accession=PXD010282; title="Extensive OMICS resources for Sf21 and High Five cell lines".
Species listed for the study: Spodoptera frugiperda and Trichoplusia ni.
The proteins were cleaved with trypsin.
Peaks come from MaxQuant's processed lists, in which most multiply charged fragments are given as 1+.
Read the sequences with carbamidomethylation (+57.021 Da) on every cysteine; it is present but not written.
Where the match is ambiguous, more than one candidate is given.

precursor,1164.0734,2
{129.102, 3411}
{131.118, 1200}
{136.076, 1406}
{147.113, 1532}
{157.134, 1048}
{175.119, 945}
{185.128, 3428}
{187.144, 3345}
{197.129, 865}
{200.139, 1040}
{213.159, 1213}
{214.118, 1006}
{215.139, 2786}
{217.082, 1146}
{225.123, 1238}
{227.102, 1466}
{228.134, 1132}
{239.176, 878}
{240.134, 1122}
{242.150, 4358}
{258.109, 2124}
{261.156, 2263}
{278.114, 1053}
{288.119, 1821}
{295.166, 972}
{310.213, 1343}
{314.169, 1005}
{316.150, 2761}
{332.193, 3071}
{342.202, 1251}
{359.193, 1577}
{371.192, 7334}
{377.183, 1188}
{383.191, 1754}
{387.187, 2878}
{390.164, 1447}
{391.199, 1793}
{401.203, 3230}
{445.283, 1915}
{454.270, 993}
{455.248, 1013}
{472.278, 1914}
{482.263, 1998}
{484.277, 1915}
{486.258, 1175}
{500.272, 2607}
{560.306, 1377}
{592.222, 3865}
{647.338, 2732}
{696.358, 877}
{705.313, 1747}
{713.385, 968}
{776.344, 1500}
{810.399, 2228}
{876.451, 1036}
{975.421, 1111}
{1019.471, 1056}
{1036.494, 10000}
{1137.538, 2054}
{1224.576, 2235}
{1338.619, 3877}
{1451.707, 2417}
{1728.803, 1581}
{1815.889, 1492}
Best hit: LATDVVNYINSTPEYSDIANK
Confidence: high
PTMs: none
Backbone bonds with an ion: 16 of 20
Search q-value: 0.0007
Ion assignments: 1036.49 y9, 1338.62 y12, 592.22 PEYSD internal, 185.13 b2, 129.10 y1-H2O, 401.20 b4, 332.19 y3, 387.19 ATDV internal, 316.15 TDV internal, 647.34 y6, 500.27 b5, 1451.71 y13, 261.16 y2, 1224.58 y11, 810.40 y7, 1137.54 y10, 482.26 b5-H2O, 472.28 a5, 288.12 ATD internal, 391.20 NYI internal, 383.19 b4-H2O, 705.31 PEYSDI internal, 1728.80 y15, 147.11 y1, 227.10 PE internal, 390.16 PEY internal, 136.08 Imm-Y, 560.31 y5, 377.18 VNY internal, 217.08 TD internal, 228.13 IN internal, 1019.47 y9-NH3, 278.11 NY internal, 157.13 a2, 200.14 IN-CO internal, 876.45 b8, 214.12 VN internal, 314.17 DVV internal, 713.39 b7, 696.36 b7-NH3